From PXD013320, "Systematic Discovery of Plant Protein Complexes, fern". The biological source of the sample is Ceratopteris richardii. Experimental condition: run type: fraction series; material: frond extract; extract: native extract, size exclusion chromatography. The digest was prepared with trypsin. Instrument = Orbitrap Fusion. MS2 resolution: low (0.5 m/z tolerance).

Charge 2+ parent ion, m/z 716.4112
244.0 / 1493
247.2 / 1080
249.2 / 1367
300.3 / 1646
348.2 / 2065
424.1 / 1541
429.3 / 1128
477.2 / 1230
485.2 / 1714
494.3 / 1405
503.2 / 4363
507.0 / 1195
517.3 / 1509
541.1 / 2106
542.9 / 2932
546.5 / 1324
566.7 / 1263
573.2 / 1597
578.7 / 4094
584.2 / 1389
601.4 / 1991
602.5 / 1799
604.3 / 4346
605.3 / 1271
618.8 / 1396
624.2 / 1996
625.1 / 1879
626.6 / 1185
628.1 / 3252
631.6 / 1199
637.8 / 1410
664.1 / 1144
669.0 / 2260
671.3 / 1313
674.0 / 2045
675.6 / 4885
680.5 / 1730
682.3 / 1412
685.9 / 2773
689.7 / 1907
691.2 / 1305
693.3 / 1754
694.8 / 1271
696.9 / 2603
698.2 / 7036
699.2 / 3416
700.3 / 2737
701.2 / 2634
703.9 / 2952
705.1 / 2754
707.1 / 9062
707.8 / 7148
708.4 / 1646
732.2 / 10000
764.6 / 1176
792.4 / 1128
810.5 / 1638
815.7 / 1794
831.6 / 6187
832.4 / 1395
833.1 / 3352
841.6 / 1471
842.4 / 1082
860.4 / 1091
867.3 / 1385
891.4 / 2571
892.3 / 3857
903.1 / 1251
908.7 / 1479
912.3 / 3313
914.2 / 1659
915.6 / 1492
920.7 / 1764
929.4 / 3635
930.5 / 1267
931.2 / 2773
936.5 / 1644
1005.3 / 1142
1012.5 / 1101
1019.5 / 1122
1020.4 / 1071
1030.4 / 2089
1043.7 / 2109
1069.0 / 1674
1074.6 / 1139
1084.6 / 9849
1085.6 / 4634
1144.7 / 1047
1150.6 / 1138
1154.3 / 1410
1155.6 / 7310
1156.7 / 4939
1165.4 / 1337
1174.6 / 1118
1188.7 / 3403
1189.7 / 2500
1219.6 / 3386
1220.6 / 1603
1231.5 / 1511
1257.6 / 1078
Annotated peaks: 503.2 (y5+); 604.3 (y6+); 675.6 (y7+); 732.2 (y8+); 831.6 (y9+); 1043.7 (y11+); 1156.7 (y12+); 601.4 (b6+); 929.4 (b10+); 1257.6 (b14+); 429.3 (y4-NH3+); 810.5 (b9-H2O+); 707.1 (prec-H2O++); 605.3 (y6+ isotope); 832.4 (y9+ isotope)
Putative IDs:
#1 STSILVVGATGTLGR	99%
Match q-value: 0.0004
Protein: NmrA-like domain-containing protein (KP509_07G004000, A0A8T2UFE5)
Protein positions: 89-103
Precursor neutral mass: 1430.808 Da
Order not shown by the fragments: S1-S3, L5-V6, G11-G14